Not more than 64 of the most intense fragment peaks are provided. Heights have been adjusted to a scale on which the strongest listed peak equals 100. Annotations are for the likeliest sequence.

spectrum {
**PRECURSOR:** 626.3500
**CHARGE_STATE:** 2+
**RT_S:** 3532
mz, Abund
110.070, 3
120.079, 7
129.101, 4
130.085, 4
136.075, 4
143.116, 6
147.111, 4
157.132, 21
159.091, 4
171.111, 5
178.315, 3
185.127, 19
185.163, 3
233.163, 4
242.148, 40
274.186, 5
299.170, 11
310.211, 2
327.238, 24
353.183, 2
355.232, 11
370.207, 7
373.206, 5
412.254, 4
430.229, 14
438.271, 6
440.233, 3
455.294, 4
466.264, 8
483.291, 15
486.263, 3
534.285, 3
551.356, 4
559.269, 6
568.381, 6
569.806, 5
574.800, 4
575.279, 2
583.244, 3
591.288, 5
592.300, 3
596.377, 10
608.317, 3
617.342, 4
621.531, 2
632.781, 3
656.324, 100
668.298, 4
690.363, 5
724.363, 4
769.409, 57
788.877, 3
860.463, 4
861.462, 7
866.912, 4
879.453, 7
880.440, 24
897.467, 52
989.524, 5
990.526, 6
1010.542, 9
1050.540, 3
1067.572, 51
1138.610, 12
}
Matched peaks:
- 147.11: y1 +K
- 373.21: y3 +PE
- 430.23: y4 +G
- 559.27: y5 +E
- 656.32: y6 +P
- 769.41: y7 +L
- 897.47: y8 +Q
- 1010.54: y9 +L
- 1067.57: y10 +G
- 534.29: y10^2
- 1138.61: y11 +A
- 569.81: y11^2
- 185.13: b2 +LA
- 242.15: b3 +G
- 355.23: b4 +L
- 483.29: b5 +Q
- 596.38: b6 +L
- 129.10: y1-H2O
- 130.09: y1-NH3
- 879.45: y8-H2O
- 880.44: y8-NH3
- 440.23: y8-H2O^2
- 1050.54: y10-NH3
- 466.26: b5-NH3
- 157.13: a2
- 327.24: a4
- 455.29: a5
- 568.38: a6
- 617.34: prec-H2O^2
- 143.12: GL-CO internal
- 171.11: GL internal
- 299.17: GLQ internal
- 370.21: AGLQ internal
- 412.25: GLQL internal
Assignment: LAGLQLPEGPEK (99%)
Modified residues: none
Theoretical neutral mass: 1250.6871 Da
Share of listed intensity explained: 83%
Bond coverage: 10 of 11
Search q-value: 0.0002
Measured neutral mass: 1250.685 Da
Order taken from the database: P10-E11

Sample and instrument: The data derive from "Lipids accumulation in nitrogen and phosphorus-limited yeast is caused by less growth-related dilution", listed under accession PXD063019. Species listed for the study: Yarrowia lipolytica and Rhodotorula toruloides. The peptides come from proteins digested with trypsin. How were the ions fragmented? By HCD.